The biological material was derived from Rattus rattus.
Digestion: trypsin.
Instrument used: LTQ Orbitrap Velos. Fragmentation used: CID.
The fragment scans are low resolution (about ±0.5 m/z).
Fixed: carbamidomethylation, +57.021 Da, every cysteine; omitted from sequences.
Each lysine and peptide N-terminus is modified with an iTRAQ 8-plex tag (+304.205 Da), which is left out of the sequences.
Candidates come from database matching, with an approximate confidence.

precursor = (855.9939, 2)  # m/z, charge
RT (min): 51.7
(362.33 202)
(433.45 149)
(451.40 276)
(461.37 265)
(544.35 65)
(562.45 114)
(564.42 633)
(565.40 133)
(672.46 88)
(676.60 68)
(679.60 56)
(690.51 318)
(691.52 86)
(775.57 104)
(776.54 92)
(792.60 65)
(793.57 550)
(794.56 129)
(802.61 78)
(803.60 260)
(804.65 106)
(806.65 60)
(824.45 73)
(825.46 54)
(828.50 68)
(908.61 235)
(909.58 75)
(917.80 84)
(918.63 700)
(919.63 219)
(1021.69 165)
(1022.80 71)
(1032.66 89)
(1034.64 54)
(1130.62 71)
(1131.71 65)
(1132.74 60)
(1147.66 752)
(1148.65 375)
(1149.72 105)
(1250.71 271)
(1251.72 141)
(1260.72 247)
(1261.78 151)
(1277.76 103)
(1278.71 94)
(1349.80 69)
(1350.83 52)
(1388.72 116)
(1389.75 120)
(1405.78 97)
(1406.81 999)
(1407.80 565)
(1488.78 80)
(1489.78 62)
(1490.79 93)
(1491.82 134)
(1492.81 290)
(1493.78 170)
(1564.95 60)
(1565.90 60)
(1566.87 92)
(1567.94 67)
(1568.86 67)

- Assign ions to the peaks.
  451.40 = y1 +K, 564.42 = y2 +L, 679.60 = y3 +D, 793.57 = y4 +N, 908.61 = y5 +D, 1021.69 = y6 +I, 1149.72 = y7 +Q, 1250.71 = y8 +T, 1349.80 = y9 +V, 362.33 = b1 +G, 461.37 = b2 +V, 562.45 = b3 +T, 690.51 = b4 +Q, 803.60 = b5 +I, 918.63 = b6 +D, 1032.66 = b7 +N, 1147.66 = b8 +D, 1260.72 = b9 +L, 544.35 = b3-H2O, 672.46 = b4-H2O, 1130.62 = b8-NH3, 433.45 = a2 or y1-H2O, 775.57 = y4-H2O or a5, 565.40 = y2 isotope, 691.52 = b4 isotope, 794.56 = y4 isotope, 804.65 = b5 isotope, 909.58 = y5 isotope, 919.63 = b6 isotope, 1022.80 = y6 isotope, 1148.65 = b8 isotope, 1251.72 = y8 isotope, 1261.78 = b9 isotope, 1350.83 = y9 isotope

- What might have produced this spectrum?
  GVTQIDNDLK [firm]

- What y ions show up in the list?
  y1, y2, y3, y4, y5, y6, y7, y8 and y9.

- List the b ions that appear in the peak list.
  b1, b2, b3, b4, b5, b6, b7, b8 and b9.

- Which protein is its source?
  V-type proton ATPase subunit C 1 (Atp6v1c1, Q5FVI6, Rattus norvegicus), residues 128 to 137 (not unique: other genes encoding it, 1).

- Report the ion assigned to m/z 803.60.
  m/z 803.60, ion b5, the first 5 residues (GVTQI), charge 1+.